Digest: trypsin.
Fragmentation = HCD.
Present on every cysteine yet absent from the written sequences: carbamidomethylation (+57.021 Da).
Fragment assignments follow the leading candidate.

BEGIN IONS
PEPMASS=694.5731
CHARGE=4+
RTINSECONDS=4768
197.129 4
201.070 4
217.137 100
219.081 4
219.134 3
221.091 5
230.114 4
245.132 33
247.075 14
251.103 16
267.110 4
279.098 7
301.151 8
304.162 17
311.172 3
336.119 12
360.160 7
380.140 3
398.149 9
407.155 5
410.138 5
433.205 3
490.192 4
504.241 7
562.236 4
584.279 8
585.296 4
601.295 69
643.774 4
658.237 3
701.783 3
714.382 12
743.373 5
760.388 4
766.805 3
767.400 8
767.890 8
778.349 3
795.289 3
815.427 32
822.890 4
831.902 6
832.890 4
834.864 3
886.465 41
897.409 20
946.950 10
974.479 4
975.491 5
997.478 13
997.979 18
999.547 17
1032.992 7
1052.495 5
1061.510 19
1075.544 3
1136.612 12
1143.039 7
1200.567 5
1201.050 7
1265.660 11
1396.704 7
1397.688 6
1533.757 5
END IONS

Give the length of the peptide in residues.
The peptide is 24 residues long.

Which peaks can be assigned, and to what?
217.137  a2
219.081  int. MD-CO
221.091  int. YG
230.114  int. GAT
245.132  b2
247.075  int. MD
251.103  int. DY-CO
267.110  int. EH
279.098  int. DY
301.151  y5^2+
304.162  y2
336.119  int. DYG
360.160  int. LMD
380.140  int. MEH-H2O
398.149  int. MEH
407.155  int. DYGA
410.138  int. MDY
433.205  y3
504.241  y4
601.295  y5
714.382  y6
815.427  y7
822.890  y14-H2O^2+
831.902  y14^2+
886.465  y8
946.950  y16^2+
997.478  y17^2+
997.979  y17^2+ isotope
999.547  y9
1032.992  y18^2+
1052.495  y19-H2O^2+
1061.510  y19^2+
1136.612  y10
1143.039  y20^2+
1200.567  y21^2+
1265.660  y11
1396.704  y12
1533.757  y13

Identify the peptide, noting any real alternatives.
MLMDYGATVMEHMEHLATLPAEER (very strong)

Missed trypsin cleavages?
None.

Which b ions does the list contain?
b2.